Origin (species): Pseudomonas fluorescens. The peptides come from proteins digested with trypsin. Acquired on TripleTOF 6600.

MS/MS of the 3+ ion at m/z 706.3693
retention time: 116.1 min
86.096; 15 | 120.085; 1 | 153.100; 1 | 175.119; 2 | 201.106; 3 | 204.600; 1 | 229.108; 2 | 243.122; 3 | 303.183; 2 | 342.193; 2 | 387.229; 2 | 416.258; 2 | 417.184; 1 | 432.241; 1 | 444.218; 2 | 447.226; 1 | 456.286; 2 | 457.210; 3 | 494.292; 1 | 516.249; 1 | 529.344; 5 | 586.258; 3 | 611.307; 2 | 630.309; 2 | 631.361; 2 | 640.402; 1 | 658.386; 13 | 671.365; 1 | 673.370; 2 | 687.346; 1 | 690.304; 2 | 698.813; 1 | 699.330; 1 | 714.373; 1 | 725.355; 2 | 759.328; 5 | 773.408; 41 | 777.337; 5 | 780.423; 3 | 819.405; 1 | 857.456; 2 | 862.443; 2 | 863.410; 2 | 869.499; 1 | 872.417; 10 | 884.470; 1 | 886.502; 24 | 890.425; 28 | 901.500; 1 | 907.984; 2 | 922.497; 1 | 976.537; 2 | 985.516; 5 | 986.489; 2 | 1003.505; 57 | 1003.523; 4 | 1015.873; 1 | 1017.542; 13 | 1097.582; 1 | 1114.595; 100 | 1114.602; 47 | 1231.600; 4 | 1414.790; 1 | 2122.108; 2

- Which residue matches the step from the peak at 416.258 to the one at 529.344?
  Subtraction gives 113.086, which matches the residue mass of leucine or isoleucine (L/I) (113.084).

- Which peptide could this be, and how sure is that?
  FGLEGGESLIPMLDELIQR
Chance of being right: 99%

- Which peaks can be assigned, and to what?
  y1 at 175.119 | y2 at 303.183 | y3 at 416.258 | y4 at 529.344 | y5 at 658.386 | y6 at 773.408 | y7 at 886.502 | y8 at 1017.542 | y9 at 1114.595 | y18(2+) at 985.516 | b4 at 447.226 | b7 at 690.304 | b8 at 777.337 | b9 at 890.425 | b10 at 1003.505 | b12 at 1231.600 | y9-NH3 at 1097.582 | b8-H2O at 759.328 | b9-H2O at 872.417 | internal PMLD at 457.210 | imm. L/I at 86.096

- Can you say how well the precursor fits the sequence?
  Theoretical m/z = 706.3698, thus error = -0.6 ppm.